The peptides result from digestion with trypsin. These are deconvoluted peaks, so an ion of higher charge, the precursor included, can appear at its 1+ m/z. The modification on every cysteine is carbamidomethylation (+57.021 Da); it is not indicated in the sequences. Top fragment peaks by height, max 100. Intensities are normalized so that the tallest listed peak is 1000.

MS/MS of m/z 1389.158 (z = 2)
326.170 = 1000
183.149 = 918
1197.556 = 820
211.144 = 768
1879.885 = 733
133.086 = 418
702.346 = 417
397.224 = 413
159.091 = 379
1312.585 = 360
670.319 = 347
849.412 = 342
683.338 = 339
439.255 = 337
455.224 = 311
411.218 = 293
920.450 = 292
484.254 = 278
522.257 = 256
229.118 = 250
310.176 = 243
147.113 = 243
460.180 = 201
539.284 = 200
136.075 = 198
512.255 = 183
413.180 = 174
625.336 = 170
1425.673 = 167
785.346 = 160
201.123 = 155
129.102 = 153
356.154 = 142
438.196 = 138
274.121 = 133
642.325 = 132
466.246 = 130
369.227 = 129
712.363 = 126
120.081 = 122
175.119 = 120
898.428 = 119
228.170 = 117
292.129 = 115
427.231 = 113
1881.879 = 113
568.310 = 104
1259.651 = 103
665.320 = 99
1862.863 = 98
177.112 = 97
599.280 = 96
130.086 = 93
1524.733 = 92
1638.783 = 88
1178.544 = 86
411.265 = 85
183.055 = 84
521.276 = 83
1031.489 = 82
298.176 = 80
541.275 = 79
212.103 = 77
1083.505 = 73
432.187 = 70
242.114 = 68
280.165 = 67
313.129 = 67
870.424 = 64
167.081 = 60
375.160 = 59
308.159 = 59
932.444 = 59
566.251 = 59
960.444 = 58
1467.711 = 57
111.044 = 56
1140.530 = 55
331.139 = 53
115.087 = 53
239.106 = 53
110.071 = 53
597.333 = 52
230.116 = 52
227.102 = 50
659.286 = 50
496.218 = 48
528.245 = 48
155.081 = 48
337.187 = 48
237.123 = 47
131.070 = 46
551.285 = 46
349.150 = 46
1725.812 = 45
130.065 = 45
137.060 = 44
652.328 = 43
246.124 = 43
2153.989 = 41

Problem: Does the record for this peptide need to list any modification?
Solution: No modifications to list.

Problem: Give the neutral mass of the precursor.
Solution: First m/z − 1.00728, then × 2: 2776.301 Da.

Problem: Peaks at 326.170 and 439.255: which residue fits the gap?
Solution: Peak-to-peak difference 113.085; matches leucine or isoleucine (L/I), residue mass 113.084.

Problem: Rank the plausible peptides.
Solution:
  DLPIWSGEPGSNVLDGGYAFYQTYK, 99%

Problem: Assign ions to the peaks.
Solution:
  147.113 y1
  310.176 y2
  411.218 y3
  539.284 y4
  702.346 y5
  849.412 y6
  920.450 y7
  1083.505 y8
  1140.530 y9
  1197.556 y10
  1312.585 y11
  1425.673 y12
  1524.733 y13
  1638.783 y14
  1725.812 y15
  1879.885 y17
  229.118 b2
  326.170 b3
  439.255 b4
  625.336 b5
  712.363 b6
  898.428 b8
  129.102 y1-H2O
  130.086 y1-NH3
  521.276 y4-H2O
  522.257 y4-NH3
  1862.863 y17-NH3
  308.159 b3-H2O
  201.123 a2
  298.176 a3
  155.081 internal PG
  183.149 internal LP-CO
  211.144 internal LP
  227.102 internal EP
  242.114 internal PGS
  292.129 internal YQ
  313.129 internal WSG-H2O
  331.139 internal WSG
  349.150 internal GGYA
  356.154 internal PGSN
  397.224 internal PIW
  455.224 internal PGSNV
  460.180 internal WSGE
  484.254 internal PIWS
  541.275 internal PIWSG
  568.310 internal PGSNVL
  670.319 internal PIWSGE
  120.081 imm. F
  136.075 imm. Y
  159.091 imm. W

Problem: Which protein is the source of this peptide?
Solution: Alpha-methylacyl-CoA racemase isoform X1 (LOC118273170, A0A9R0DA64, Spodoptera frugiperda), residues 207 to 231; it is shared, with other genes numbering 1.